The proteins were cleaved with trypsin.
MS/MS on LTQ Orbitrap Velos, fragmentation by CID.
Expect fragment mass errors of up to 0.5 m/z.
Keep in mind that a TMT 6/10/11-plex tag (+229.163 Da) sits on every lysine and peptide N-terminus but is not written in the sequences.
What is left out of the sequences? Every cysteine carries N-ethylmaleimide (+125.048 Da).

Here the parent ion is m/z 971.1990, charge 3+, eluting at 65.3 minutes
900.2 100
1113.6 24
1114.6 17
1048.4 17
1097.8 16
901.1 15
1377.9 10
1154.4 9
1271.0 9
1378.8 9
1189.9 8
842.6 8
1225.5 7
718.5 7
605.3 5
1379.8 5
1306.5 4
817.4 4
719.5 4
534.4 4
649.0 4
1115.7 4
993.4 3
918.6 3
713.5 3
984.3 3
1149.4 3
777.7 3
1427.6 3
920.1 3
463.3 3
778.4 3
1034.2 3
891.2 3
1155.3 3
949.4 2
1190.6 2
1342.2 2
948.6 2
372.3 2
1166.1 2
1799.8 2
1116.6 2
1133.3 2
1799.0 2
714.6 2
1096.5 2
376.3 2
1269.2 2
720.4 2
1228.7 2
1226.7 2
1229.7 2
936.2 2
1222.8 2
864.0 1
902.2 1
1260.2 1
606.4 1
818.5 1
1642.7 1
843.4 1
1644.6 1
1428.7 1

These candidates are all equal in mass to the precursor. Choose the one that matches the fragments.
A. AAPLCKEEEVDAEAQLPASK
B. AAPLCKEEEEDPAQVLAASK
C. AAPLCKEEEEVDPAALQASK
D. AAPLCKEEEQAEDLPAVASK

(B)
b and y ions with a match: 13 for A, 25 for B, 15 for C and 13 for D.

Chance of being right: 99%
Peaks accounted for:
463.3 y2
534.4 y3
605.3 y4
718.5 y5
817.4 y6
1113.6 y9
1228.7 y10
1166.1 y16(2+)
1271.0 y18(2+)
1306.5 y19(2+)
372.3 b2
649.0 b7(2+)
713.5 b8(2+)
842.6 b10(2+)
900.2 b11(2+)
948.6 b12(2+)
984.3 b13(2+)
1048.4 b14(2+)
1097.8 b15(2+)
1154.4 b16(2+)
1189.9 b17(2+)
606.4 y4 iso1
719.5 y5 iso1
818.5 y6 iso1
1114.6 y9 iso1
1229.7 y10 iso1